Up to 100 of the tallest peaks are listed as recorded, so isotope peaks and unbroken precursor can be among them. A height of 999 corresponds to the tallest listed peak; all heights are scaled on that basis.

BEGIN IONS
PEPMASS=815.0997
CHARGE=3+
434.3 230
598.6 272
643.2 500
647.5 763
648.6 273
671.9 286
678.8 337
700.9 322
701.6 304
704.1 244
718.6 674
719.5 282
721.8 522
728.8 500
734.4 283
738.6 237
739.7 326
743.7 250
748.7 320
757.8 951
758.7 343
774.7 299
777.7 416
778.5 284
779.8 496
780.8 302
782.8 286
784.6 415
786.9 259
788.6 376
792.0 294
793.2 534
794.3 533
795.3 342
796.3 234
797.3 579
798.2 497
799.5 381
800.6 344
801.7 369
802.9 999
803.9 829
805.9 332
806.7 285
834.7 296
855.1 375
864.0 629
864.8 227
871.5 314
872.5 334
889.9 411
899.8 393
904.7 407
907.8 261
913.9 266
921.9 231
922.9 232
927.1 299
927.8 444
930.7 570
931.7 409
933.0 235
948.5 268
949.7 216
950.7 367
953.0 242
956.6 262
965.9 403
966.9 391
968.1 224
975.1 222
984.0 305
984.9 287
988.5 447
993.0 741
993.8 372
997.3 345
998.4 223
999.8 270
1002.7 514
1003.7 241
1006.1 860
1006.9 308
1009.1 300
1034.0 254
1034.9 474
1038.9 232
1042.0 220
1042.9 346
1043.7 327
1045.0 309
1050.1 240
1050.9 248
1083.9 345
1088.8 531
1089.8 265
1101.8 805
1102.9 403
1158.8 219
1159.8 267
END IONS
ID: DAGTTASTALLVGNQLIVANVGDSR
ID confidence: 0.99
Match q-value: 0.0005
Source protein: protein-serine/threonine phosphatase (SELMODRAFT_146683, D8RFG6)
Neutral mass: 2442.277 Da
Fragment annotation:
ion	m/z
y4	434.3
y6	647.5
y7	718.6
y9	930.7
y10	1043.7
y14²⁺	721.8
y16²⁺	834.7
y20²⁺	999.8
b11	1002.7
b12	1101.8
b13	1158.8
b16²⁺	757.8
y6 iso1	648.6
y7 iso1	719.5
y9 iso1	931.7
b11 iso1	1003.7
b12 iso1	1102.9

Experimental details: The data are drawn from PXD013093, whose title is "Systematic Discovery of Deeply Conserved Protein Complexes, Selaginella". Sampled organism(s): Selaginella moellendorffii. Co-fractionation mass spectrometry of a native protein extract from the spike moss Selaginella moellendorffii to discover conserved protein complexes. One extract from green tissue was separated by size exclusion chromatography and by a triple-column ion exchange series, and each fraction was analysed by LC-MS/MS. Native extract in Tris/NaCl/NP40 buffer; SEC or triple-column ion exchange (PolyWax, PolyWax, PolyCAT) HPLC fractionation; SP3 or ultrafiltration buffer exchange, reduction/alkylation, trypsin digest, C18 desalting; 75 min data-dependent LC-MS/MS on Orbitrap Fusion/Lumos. Sample conditions: run type: fraction series; material: green tissue; extract: native protein extract, size exclusion chromatography; fraction: SEC fraction 23. The peptides come from proteins digested with trypsin. The instrument was Orbitrap Fusion Lumos. The fragment scans are low resolution (about ±0.5 m/z).